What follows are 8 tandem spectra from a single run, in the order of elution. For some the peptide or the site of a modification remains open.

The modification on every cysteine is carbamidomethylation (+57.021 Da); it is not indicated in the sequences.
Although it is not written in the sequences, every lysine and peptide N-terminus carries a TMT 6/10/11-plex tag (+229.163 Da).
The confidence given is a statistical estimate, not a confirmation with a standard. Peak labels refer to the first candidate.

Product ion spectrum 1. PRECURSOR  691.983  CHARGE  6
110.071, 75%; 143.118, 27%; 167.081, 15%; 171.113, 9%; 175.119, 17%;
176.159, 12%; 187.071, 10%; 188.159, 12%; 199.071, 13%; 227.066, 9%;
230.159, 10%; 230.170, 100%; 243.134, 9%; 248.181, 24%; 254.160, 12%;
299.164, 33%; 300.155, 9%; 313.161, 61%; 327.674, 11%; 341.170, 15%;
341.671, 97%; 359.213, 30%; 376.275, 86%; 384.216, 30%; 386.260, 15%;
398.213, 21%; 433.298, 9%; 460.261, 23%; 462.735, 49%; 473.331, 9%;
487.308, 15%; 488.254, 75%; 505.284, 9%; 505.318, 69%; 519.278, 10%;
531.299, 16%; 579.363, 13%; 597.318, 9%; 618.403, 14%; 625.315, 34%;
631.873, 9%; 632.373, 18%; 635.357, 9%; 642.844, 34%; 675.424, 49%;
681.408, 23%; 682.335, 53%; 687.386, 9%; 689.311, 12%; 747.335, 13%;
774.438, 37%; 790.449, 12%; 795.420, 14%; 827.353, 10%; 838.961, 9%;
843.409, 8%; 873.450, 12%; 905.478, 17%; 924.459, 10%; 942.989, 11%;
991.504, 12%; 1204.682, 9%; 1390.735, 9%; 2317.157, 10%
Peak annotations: 376.275 [y1 +K], 505.318 [y2 +E], 618.403 [y3 +L], 675.424 [y4 +G], 790.449 [y5 +D], 905.478 [y6 +D], 631.873 [y7++ +K], 681.408 [y8++ +V], 774.438 [y10++ +GE], 838.961 [y11++ +E], 359.213 [b1 +E], 488.254 [b2 +E], 625.315 [b3 +H], 313.161 [b3++], 682.335 [b4 +G], 341.671 [b4++], 795.420 [b5 +I], 398.213 [b5++], 924.459 [b6 +E], 462.735 [b6++], 519.278 [b7++ +L], 487.308 [y2-H2O], 460.261 [a2], 597.318 [a3], 143.118 [GI-CO internal], 171.113 [GI internal], 187.071 [EG internal], 243.134 [IE internal], 254.160 [PR internal], 300.155 [GIE internal], 687.386 [VKDD internal], 110.071 [imm H], 230.170 [intact tag]
Candidate: EEHGIELS[+79.9663]S[+79.9663]PRHS[+79.9663]DNPSEEGEVKDDGLEK, probability 40%; alternatively EEHGIELS[+79.9663]S[+79.9663]PRHSDNPS[+79.9663]EEGEVKDDGLEK, probability 20%; alternatively EEHGIELSS[+79.9663]PRHS[+79.9663]DNPS[+79.9663]EEGEVKDDGLEK, probability 20%; alternatively EEHGIELS[+79.9663]SPRHS[+79.9663]DNPS[+79.9663]EEGEVKDDGLEK, probability 5%
The doubt is over which residue is modified.

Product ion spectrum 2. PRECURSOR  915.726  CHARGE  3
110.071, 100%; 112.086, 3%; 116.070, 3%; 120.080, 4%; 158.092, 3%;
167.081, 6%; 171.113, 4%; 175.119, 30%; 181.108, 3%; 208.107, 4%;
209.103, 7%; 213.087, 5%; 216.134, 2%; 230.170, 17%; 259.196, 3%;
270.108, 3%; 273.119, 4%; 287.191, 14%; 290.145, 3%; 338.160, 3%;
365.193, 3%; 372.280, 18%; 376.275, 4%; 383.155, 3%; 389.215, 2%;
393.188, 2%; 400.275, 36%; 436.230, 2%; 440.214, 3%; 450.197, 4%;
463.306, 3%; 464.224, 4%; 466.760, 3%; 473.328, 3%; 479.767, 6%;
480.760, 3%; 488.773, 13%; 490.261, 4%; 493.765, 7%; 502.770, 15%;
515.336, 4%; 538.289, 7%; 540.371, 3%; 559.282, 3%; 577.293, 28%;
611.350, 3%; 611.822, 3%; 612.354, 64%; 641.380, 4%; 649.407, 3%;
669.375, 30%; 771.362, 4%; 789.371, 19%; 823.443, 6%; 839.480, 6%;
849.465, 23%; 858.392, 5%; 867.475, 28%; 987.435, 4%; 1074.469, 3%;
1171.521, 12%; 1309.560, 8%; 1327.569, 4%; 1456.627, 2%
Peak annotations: 175.119 [y1 +R], 290.145 [y2 +D], 389.215 [y3 +V], 490.261 [y4 +T], 577.293 [y5 +S], 789.371 [y7 +PD], 287.191 [b1 +G], 400.275 [b2 +L], 612.354 [b4 +PN[+0.9840]], 669.375 [b5 +G], 867.475 [b7 +PT], 502.770 [b8++ +H], 538.289 [b9++ +A], 611.822 [b10++ +F], 158.092 [y1-NH3], 273.119 [y2-NH3], 559.282 [y5-H2O], 771.362 [y7-H2O], 858.392 [y8-H2O], 987.435 [y9-H2O], 1074.469 [y10-H2O], 1171.521 [y11-H2O], 849.465 [b7-H2O], 493.765 [b8-H2O++], 259.196 [a1], 372.280 [a2], 641.380 [a5], 839.480 [a7], 181.108 [HA-CO internal], 209.103 [HA internal], 213.087 [PN[+0.9840] internal], 270.108 [PN[+0.9840]G internal], 393.188 [GPTH internal], 110.071 [imm H], 112.086 [imm R-NH3], 120.080 [imm F], 230.170 [intact tag]
Candidate: GLPN[+0.9840]GPTHAFS[+79.9663]S[+79.9663]PSESPDSTVDR, probability 90%
Calculated mass: 2744.1571 Da
Explained intensity: 83%
Bonds covered: 14 of 22

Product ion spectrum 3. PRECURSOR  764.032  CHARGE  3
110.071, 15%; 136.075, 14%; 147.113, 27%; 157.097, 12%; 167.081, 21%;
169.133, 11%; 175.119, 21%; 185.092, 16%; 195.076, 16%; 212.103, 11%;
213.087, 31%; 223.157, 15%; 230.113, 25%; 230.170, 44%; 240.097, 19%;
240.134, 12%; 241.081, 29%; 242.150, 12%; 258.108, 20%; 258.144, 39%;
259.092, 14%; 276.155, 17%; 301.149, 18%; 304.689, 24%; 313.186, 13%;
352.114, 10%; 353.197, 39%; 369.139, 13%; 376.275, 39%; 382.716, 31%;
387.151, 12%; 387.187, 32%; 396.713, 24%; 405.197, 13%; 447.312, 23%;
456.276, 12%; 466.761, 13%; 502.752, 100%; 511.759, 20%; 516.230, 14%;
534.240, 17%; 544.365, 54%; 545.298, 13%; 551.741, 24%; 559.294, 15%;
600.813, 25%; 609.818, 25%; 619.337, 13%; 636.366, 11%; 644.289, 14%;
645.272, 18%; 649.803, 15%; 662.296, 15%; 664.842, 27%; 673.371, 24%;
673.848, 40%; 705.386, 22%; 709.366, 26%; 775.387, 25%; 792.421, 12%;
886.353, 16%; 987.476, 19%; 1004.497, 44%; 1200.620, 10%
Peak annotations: no ion series assigned
Candidate: no confident match

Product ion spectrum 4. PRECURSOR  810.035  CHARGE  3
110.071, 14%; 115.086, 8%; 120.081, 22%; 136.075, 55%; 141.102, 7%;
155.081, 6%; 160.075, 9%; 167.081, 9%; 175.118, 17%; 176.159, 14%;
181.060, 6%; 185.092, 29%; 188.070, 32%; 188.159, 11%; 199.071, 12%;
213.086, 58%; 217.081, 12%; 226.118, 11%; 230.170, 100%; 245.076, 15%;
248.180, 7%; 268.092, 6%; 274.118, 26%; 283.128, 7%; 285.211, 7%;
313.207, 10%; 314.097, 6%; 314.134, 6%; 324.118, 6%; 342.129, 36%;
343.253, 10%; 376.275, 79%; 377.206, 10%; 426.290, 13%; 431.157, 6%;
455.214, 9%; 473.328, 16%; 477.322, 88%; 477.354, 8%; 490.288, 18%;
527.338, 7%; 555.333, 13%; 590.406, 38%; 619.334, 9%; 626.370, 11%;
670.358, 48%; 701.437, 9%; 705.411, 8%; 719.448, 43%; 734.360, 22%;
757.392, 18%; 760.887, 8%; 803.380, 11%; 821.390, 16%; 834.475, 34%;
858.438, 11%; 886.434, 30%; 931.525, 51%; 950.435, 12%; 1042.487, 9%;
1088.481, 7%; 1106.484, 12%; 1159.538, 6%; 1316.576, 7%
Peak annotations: 376.275 [y1 +K], 477.322 [y2 +T], 590.406 [y3 +L], 719.448 [y4 +E], 834.475 [y5 +D], 931.525 [y6 +P], 377.206 [b1 +M[+15.9949]], 490.288 [b2 +L], 619.334 [b3 +E], 734.360 [b4 +D], 821.390 [b5 +S], 950.435 [b6 +E], 701.437 [y4-H2O], 426.290 [b2-CH4SO], 555.333 [b3-CH4SO], 670.358 [b4-CH4SO], 757.392 [b5-CH4SO], 803.380 [b5-H2O], 886.434 [b6-CH4SO], 1106.484 [b8-H3PO4], 185.092 [PD-CO internal], 199.071 [SE-H2O internal], 213.086 [PD internal], 217.081 [SE internal], 245.076 [ED internal], 324.118 [EPD-H2O internal], 342.129 [EPD internal], 455.214 [PDEL internal], 136.075 [imm Y], 230.170 [intact tag]
Candidate: M[+15.9949]LEDSES[+79.9663]SYEPDELTK as its M+1 isotope, probability 60%; alternatively M[+15.9949]LEDSESS[+79.9663]YEPDELTK as its M+1 isotope, probability 30%; alternatively M[+15.9949]LEDSESSY[+79.9663]EPDELTK as its M+1 isotope, probability 10%
The doubt is over which residue is modified.

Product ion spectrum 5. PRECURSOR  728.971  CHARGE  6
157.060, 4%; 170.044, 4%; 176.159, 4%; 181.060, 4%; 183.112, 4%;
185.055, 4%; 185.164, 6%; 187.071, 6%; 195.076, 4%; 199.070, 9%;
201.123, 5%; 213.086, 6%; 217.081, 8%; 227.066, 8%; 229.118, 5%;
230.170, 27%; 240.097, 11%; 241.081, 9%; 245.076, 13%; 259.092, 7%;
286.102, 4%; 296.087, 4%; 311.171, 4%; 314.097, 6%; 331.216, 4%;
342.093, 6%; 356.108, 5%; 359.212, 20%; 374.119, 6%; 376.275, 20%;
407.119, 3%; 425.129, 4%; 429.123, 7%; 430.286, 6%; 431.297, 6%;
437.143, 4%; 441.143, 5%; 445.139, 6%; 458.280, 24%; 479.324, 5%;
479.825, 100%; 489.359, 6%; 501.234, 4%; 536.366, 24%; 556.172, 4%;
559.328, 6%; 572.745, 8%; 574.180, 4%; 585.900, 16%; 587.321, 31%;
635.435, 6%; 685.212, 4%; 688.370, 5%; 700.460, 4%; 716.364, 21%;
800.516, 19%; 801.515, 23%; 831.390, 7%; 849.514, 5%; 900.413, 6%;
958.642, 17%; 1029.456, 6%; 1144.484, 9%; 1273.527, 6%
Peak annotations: 376.275 [y1 +K], 431.297 [y3++ +QK], 958.642 [y4 +P], 479.825 [y4++], 536.366 [y5++ +I], 585.900 [y6++ +V], 635.435 [y7++ +V], 359.212 [b1 +E], 458.280 [b2 +V], 587.321 [b3 +E], 716.364 [b4 +E], 831.390 [b5 +D], 900.413 [b6-H3PO4], 1029.456 [b7-H3PO4], 1144.484 [b8-H3PO4], 1273.527 [b9-H3PO4], 331.216 [a1], 430.286 [a2], 559.328 [a3], 688.370 [a4], 187.071 [GE internal], 201.123 [VE-CO internal], 217.081 [ED-CO internal], 227.066 [ED-H2O internal], 229.118 [VE internal], 241.081 [EE-H2O internal], 245.076 [ED internal], 259.092 [EE internal], 356.108 [EED-H2O internal], 374.119 [EED internal], 230.170 [intact tag]
Candidate: EVEEDS[+79.9663]EDEEMS[+79.9663]EDEEDDS[+79.9663]SGEEVVIPQKK, probability 40%; alternatively EVEEDS[+79.9663]EDEEMS[+79.9663]EDEEDDSS[+79.9663]GEEVVIPQKK, probability 30%; alternatively EVEEDS[+79.9663]EDEEMSEDEEDDS[+79.9663]S[+79.9663]GEEVVIPQKK, probability 30%
The doubt is over which residue is modified.

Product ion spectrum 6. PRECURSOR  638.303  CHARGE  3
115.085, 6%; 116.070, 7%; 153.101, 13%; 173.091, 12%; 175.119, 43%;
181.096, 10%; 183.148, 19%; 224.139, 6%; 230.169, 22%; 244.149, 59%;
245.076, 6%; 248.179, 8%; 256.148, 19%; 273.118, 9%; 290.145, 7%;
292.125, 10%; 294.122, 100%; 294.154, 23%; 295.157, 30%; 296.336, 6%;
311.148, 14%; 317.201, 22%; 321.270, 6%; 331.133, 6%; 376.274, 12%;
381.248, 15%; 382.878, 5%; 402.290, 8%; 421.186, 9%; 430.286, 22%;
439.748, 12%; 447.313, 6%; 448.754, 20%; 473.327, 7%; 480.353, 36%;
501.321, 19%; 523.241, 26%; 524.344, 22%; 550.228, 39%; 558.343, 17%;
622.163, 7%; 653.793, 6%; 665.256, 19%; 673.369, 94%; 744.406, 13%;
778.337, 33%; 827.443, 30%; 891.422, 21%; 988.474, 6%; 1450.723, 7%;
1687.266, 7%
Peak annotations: 175.119 [y1 +R], 290.145 [y2 +D], 421.186 [y3 +M], 550.228 [y4 +E], 665.256 [y5 +D], 778.337 [y6 +L], 891.422 [y7 +L], 988.474 [y8 +P], 317.201 [b1 +S], 430.286 [b2 +I], 501.321 [b3 +A], 558.343 [b4 +G], 673.369 [b5 +D], 744.406 [b6 +A], 273.118 [y2-NH3], 827.443 [b7-H3PO4], 402.290 [a2], 473.327 [a3], 245.076 [DE internal], 230.169 [intact tag]
Candidate: SIAGDAT[+79.9663]PLLDEMDR, probability 99%
Calculated mass: 1911.8852 Da
Explained intensity: 45%
Bonds covered: 14 of 14

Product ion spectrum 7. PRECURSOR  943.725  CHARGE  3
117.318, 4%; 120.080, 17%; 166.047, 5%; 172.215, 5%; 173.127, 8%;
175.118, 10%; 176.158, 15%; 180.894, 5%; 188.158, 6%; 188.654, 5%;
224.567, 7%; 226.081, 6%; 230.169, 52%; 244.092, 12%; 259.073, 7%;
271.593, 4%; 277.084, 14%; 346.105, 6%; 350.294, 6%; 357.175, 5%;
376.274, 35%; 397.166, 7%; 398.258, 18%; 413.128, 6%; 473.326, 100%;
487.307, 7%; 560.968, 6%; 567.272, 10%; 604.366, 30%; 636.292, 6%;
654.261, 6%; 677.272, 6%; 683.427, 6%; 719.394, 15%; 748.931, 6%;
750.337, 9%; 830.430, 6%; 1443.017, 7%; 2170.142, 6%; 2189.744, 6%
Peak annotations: 376.274 [y1 +K], 473.326 [y2 +P], 604.366 [y3 +M], 719.394 [y4 +D], 397.166 [b1 +S[+79.9663]], 567.272 [b3 +VA], 830.430 [y5-NH3], 398.258 [b2-H3PO4], 636.292 [b4-H3PO4], 750.337 [b5-H3PO4], 244.092 [QD internal], 259.073 [EM[+15.9949]-H2O internal], 277.084 [EM[+15.9949] internal], 357.175 [LQD internal], 120.080 [imm F], 230.169 [intact tag]
Candidate: S[+79.9663]VAS[+79.9663]NQS[+79.9663]EM[+15.9949]EFSSLQDMPK, probability 40%; alternatively S[+79.9663]VAS[+79.9663]NQSEM[+15.9949]EFS[+79.9663]SLQDMPK, probability 25%; alternatively S[+79.9663]VAS[+79.9663]NQSEM[+15.9949]EFSS[+79.9663]LQDMPK, probability 20%
The doubt is over which residue is modified.

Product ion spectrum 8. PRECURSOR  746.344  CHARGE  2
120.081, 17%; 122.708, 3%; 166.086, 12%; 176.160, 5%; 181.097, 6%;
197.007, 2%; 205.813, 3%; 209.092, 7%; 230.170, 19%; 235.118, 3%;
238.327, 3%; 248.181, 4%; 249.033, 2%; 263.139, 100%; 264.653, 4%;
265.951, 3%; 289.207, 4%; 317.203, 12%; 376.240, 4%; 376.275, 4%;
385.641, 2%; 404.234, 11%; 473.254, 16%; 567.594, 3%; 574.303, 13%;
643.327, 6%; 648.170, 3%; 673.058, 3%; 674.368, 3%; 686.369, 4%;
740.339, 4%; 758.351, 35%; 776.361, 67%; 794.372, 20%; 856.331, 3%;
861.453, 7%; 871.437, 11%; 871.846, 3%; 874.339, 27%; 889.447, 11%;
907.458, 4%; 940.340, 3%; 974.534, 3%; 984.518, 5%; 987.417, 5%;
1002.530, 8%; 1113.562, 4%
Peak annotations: 166.086 [y1 +F], 263.139 [y2 +P], 317.203 [b1 +S], 404.234 [b2 +S], 874.339 [b6], 987.417 [b7 +I], 473.254 [b3-H3PO4], 574.303 [b4-H3PO4], 776.361 [b6-H3PO4], 856.331 [b6-H2O], 889.447 [b7-H3PO4], 1002.530 [b8-H3PO4], 289.207 [a1], 376.240 [a2], 120.081 [imm F], 230.170 [intact tag]
Candidate: SSS[+79.9663]TSDILEPF, probability 85%; alternatively SSST[+79.9663]SDILEPF, probability 10%
The doubt is over which residue is modified.
Calculated mass: 1490.6745 Da
Explained intensity: 66%
Bonds covered: 6 of 10

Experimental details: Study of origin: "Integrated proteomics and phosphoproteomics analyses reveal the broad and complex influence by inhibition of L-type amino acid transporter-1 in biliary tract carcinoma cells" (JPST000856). The sample under study is from Homo sapiens. Recorded for this sample: strain: KKU-100; material: biliary tract cancer cells; extract: IMAC phosphopeptide enrichment. The digest was prepared with trypsin. Acquisition instrument: Q Exactive.